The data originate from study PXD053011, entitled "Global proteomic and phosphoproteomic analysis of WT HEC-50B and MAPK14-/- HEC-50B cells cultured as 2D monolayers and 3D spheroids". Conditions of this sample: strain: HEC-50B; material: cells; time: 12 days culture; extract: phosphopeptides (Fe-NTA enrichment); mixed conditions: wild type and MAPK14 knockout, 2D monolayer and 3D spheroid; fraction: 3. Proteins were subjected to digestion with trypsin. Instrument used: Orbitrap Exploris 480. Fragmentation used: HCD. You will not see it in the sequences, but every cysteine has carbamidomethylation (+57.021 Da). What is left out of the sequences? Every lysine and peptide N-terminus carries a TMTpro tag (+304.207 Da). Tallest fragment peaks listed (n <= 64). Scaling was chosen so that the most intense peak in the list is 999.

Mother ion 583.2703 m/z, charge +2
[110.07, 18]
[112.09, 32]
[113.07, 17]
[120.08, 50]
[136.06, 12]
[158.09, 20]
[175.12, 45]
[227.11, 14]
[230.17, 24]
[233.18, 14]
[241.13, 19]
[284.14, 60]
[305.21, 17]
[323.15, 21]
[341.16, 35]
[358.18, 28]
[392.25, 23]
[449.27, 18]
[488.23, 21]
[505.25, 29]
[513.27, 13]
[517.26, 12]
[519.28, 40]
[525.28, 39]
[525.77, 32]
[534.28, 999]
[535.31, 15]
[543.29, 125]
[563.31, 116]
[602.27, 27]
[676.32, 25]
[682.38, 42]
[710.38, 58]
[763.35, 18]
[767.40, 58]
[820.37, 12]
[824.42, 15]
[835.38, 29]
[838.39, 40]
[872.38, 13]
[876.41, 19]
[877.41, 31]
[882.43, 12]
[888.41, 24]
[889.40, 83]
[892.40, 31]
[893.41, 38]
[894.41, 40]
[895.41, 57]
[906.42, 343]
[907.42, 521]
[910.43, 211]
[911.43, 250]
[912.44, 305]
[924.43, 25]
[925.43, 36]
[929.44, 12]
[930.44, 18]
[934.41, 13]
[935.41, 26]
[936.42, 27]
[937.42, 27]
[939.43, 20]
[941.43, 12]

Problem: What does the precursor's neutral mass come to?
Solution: Neutral mass: 1164.526 Da; formula: (m/z − 1.00728) × 2.

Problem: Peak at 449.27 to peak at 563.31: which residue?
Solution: The spacing comes out at 114.04. That corresponds to asparagine (N), residue mass 114.04.

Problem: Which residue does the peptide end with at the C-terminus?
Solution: Arginine (R)

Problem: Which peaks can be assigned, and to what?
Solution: 175.12 is y1 +R, 392.25 is b1 +S, 449.27 is b2 +G, 563.31 is b3 +N, 710.38 is b4 +F, 767.40 is b5 +G, 824.42 is b6 +G, 158.09 is y1-17, 358.18 is y4-98, 505.25 is y5-98, 676.32 is y7-98, 535.31 is a3, 682.38 is a4, 534.28 is prec-98^2, 112.09 is imm. R-17, 120.08 is imm. F, 305.21 is whole tag

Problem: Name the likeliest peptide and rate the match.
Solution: SGNFGGS(ph)R
P(correct): 0.99

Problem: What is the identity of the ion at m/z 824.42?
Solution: m/z 824.42 is due to b6, that is, the first 6 residues (SGNFGG), charge 1+.

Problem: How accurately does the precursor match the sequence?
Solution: With a calculated m/z of 583.2697, the error comes to +0.9 ppm.

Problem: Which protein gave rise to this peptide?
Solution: Heterogeneous nuclear ribonucleoproteins A2/B1 (HNRNPA2B1, P22626), residues 318 to 325.